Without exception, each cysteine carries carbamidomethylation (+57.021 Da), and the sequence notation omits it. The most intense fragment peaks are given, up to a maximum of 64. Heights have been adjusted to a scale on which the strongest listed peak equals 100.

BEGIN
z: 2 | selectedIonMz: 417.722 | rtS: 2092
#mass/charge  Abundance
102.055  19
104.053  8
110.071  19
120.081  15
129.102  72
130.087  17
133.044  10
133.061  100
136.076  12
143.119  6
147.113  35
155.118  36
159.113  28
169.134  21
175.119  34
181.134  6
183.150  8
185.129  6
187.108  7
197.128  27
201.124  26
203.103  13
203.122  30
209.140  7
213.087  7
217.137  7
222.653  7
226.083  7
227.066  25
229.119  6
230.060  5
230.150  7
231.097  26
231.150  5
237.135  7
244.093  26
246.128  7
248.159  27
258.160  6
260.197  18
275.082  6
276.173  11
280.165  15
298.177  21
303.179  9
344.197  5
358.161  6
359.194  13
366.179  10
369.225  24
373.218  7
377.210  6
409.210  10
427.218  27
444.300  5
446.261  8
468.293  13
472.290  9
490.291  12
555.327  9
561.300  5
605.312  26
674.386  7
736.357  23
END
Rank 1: KFPVTEN
Confidence: 90%
Chemical formula: C38H59N9O12
Calculated monoisotopic mass: 833.4283 Da
Bonds covered: 4 of 6
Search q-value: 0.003
Fragment matches:
| m/z | ion |
|---|---|
| 133.061 | y1 |
| 244.093 | y2-H2O |
| 102.055 | immonium E |
| 120.081 | immonium F |
| 276.173 | b2 |
| 409.210 | p-NH3^2 |
| 472.290 | b4 |
| 555.327 | b5-H2O |
| 373.218 | b3 |
| 258.160 | b2-H2O |
| 444.300 | a4 |

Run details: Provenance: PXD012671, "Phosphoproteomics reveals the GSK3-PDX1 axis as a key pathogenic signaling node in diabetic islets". Species in the dataset: Homo sapiens and Mus musculus. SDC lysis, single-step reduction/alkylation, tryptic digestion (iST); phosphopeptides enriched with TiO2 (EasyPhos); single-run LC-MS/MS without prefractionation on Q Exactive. The sample: material: pancreatic islets. Protein cleavage by trypsin. Which instrument and fragmentation? Q Exactive and HCD.